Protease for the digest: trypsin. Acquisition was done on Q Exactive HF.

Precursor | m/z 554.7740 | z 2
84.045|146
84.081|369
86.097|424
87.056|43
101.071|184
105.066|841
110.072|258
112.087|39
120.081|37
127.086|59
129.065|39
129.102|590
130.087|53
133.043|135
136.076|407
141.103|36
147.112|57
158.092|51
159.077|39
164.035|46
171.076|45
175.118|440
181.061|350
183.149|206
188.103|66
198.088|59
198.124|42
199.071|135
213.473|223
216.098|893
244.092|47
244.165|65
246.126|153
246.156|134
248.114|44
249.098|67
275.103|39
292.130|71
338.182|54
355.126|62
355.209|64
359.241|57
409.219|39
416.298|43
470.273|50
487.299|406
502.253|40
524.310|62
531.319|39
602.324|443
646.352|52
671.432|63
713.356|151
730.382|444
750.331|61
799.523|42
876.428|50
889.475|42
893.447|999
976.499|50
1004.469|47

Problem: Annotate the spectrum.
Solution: y7+ 893.447, b2+ 216.098, y6+ 730.382, y5+ 602.324, y1+ 175.118, immonium L/I 86.097, immonium Y 136.076, y4+ 487.299, immonium Q 101.071, y6-NH3+ 713.356, immonium Q-NH3 84.045, b2-NH3+ 199.071, y2+ 246.156, internal QY 292.130, a2+ 188.103, b2-H2O+ 198.088, y3+ 359.241, y1-NH3+ 158.092, y4-NH3+ 470.273, y7-NH3+ 876.428, internal QD 244.092, y8-H2O++ 502.253, immonium R-NH3 112.087

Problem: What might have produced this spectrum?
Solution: SQYQDQLAR (high, 99%)

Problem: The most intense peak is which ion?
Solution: The peak at m/z 893.447 is y7+: the last 7 residues (YQDQLAR), charge 1+.

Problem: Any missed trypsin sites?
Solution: The peptide contains none.

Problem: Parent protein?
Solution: AAA+ ATPase domain-containing protein (DPMN_129490, A0A9D4JYB0), residues 125 to 133.